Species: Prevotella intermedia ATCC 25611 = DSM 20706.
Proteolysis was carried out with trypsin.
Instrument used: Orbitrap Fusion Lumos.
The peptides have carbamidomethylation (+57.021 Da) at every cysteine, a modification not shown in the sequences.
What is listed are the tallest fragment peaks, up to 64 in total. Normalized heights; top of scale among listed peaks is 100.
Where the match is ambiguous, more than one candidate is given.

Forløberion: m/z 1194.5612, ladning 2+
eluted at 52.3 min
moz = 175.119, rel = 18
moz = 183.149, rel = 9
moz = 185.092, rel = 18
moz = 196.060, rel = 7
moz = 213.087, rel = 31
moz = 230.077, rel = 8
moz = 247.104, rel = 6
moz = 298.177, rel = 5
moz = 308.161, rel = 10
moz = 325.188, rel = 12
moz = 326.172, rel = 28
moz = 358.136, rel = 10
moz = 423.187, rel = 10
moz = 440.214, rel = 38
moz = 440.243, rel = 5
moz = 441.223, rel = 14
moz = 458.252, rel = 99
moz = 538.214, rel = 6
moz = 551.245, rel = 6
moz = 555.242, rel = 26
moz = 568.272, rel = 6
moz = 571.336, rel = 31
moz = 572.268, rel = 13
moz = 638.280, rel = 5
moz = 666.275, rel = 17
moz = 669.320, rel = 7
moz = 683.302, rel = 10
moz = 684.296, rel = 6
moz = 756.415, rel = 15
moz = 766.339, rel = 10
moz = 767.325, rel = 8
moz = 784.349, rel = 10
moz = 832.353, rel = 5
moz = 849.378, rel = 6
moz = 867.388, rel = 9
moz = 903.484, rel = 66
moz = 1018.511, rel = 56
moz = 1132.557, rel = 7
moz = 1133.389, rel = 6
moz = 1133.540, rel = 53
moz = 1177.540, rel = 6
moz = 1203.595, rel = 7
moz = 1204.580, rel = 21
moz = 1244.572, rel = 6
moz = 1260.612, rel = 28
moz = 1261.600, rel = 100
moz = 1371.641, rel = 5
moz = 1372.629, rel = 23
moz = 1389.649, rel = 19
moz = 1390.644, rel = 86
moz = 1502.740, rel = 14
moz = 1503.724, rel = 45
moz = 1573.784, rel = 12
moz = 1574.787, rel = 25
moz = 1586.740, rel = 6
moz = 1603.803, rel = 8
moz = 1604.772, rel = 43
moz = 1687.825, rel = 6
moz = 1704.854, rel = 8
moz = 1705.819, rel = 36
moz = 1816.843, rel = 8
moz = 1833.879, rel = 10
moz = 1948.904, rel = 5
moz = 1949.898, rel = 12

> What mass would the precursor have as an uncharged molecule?
Evaluating 2 × (m/z − 1.00728) gives 2387.108 Da.

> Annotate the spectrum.
* 175.119 = y1+
* 458.252 = y3+
* 571.336 = y4+
* 756.415 = y6+
* 903.484 = y7+
* 1018.511 = y8+
* 1133.540 = y9+
* 1204.580 = y10+
* 1261.600 = y11+
* 1390.644 = y12+
* 1503.724 = y13+
* 1604.772 = y14+
* 1705.819 = y15+
* 1833.879 = y16+
* 1948.904 = y17+
* 213.087 = b2+
* 326.172 = b3+
* 440.214 = b4+
* 555.242 = b5+
* 683.302 = b6+
* 784.349 = b7+
* 440.243 = y3-H2O+
* 441.223 = y3-NH3+
* 1244.572 = y11-NH3+
* 1372.629 = y12-H2O+
* 1816.843 = y16-NH3+
* 308.161 = b3-H2O+
* 423.187 = b4-NH3+
* 538.214 = b5-NH3+
* 666.275 = b6-NH3+
* 766.339 = b7-H2O+
* 767.325 = b7-NH3+
* 867.388 = b8-H2O+
* 185.092 = a2+
* 298.177 = a3+
* 230.077 = ND internal
* 325.188 = PIN internal
* 358.136 = NDQ internal
* 568.272 = PINDQ internal
* 669.320 = PINDQT internal

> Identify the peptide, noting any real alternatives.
{"DPINDQTTLEGAN(+0.98)DFGQLPWR": 0.99}

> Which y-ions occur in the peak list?
y1, y3, y4, y6, y7, y8, y9, y10, y11, y12, y13, y14, y15, y16 and y17.